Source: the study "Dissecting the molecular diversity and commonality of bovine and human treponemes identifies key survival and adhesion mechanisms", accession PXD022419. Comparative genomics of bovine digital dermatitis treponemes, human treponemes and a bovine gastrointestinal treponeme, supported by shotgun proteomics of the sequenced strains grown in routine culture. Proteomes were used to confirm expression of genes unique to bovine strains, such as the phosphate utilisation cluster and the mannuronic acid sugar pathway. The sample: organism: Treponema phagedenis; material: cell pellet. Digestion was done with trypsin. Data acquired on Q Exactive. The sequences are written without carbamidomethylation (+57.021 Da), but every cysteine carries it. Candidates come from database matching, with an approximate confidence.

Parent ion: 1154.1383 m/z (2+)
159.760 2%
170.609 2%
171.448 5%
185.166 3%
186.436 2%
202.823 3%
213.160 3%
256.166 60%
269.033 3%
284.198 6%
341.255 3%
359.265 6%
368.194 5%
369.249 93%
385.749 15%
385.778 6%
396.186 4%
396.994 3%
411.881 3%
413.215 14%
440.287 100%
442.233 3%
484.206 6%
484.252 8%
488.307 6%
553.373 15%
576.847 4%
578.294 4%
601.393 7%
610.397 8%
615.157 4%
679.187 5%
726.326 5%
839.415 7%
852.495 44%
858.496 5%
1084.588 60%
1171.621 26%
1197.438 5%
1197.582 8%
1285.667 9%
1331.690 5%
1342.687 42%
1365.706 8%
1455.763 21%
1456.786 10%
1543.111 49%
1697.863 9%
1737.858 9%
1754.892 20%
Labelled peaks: b4 (440.287), b3 (369.249), y9 (1084.588), b2 (256.166), b9 (852.495), y12 (1342.687), y10 (1171.621), y13 (1455.763), y17 (1754.892), b5 (553.373), y11 (1285.667), y16 (1697.863), y17-NH3 (1737.858), b6 (610.397), y5 (601.393), y4 (488.307), internal-PEEQ (484.206), y3 (359.265), internal-VIA (284.198), y7 (858.496), internal-PEEQLE (726.326), a3 (341.255), internal-VI (213.160), internal-VI-CO (185.166)
Potential peptides: {"[+43.0058]-IVIALGGNALGNSPEEQLELVK": "probable, 90%"}
PTMs: carbamylation on the N-terminus
Elemental formula: C101H171N27O34
Monoisotopic mass: 2306.2482 Da
Precursor error: +6.0 ppm
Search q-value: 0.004
Neutral mass: 2306.262 Da